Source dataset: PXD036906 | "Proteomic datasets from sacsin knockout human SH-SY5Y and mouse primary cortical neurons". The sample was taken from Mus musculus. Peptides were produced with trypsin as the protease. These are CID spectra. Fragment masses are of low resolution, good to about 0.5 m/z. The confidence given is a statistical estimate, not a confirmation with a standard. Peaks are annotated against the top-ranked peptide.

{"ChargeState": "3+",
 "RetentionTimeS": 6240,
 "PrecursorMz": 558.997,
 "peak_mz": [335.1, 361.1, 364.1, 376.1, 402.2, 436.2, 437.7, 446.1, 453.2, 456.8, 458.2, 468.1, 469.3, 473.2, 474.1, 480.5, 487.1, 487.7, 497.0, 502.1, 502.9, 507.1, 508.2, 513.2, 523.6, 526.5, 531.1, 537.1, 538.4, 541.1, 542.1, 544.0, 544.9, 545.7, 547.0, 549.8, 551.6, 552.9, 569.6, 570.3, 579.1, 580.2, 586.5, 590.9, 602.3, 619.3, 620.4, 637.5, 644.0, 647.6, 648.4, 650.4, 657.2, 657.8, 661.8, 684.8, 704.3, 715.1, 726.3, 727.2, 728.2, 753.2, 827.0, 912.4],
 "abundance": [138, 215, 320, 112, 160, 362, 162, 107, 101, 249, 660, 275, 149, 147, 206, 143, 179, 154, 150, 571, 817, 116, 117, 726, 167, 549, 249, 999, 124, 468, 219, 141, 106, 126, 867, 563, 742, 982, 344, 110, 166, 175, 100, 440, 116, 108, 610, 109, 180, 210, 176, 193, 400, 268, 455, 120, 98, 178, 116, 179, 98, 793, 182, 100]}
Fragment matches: 335.1 y2 +C[Carbamidomethyl]R, 436.2 y3 +T, 537.1 y4 +T, 650.4 y5 +L, 502.9 y9++, 570.3 b3 +[TMT6plex]-VLQ, 912.4 b7, 456.8 b7++, 513.2 b8++ +L, 620.4 b10++ +LT
Peptide candidates: {"[TMT6plex]-VLQTLGALLTTC[Carbamidomethyl]R": 0.99}
Elemental formula: C70[13C]4H132N19[15N]O21S
Monoisotopic mass: 1673.9701 Da
Explained intensity: 23%
Source protein: Nucleotide exchange factor SIL1 (Sil1, Q9EPK6)
Protein positions: 401-413
Protein's organism: Mus musculus
Precursor neutral mass: 1673.969 Da
Residues the ladder does not order: V1-Q3, L5-A7, C12-R13